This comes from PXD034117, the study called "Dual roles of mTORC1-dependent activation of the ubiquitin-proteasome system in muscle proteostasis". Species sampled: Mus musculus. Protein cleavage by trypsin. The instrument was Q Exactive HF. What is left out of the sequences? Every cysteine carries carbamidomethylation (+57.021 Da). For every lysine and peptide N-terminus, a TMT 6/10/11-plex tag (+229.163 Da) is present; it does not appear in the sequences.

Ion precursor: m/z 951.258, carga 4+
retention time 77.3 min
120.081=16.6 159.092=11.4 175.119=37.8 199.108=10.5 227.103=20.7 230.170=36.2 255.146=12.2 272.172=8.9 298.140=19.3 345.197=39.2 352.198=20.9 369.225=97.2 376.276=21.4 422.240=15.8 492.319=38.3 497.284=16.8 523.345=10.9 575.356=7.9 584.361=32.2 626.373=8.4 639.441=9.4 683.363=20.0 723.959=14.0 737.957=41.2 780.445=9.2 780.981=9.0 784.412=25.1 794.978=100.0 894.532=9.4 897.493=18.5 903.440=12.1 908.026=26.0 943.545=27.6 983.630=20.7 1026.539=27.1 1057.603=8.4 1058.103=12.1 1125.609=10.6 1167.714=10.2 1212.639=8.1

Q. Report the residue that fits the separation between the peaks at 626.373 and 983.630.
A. The step is 357.257; lysine (K) with a TMT 6/10/11-plex tag has residue mass 357.258 and matches it.

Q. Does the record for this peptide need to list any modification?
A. The answer is no.

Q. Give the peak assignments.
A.
- y_1, 175.119
- y_2, 272.172
- y_3, 369.225
- y_4, 497.284
- y_5, 683.363
- y_6, 784.412
- y_7, 897.493
- y_8, 1026.539
- y_9, 1125.609
- y_10, 1212.639
- b_1, 345.197
- b_4, 626.373
- b_5, 983.630
- b_5^2+, 492.319
- b_7, 1167.714
- b_7^2+, 584.361
- b_10^2+, 737.957
- b_11^2+, 794.978
- b_13^2+, 908.026
- b_14^2+, 943.545
- b_16^2+, 1057.603
- y_2-NH3, 255.146
- y_3-NH3, 352.198
- b_7-H2O^2+, 575.356
- int PE-CO, 199.108
- int PE, 227.103
- int PEA, 298.140
- int PPIN, 422.240
- int PIAK, 639.441
- W immonium, 159.092
- intact tag, 230.170
- b_16^2+ isotope, 1058.103

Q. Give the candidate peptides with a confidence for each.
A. DPIAKPSPPINPEAIDTTCNSVELTWQPPR
Certainty: very strong, 99%

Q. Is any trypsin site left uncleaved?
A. None were missed.

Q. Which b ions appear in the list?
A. b1, b4, b5, b7, b10, b11, b13, b14 and b16.

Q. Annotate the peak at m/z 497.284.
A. m/z 497.284 represents y_4, namely the last 4 residues (QPPR), charge 1+.

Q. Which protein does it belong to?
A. Titin (Ttn, A2ASS6), residues 18897 to 18926.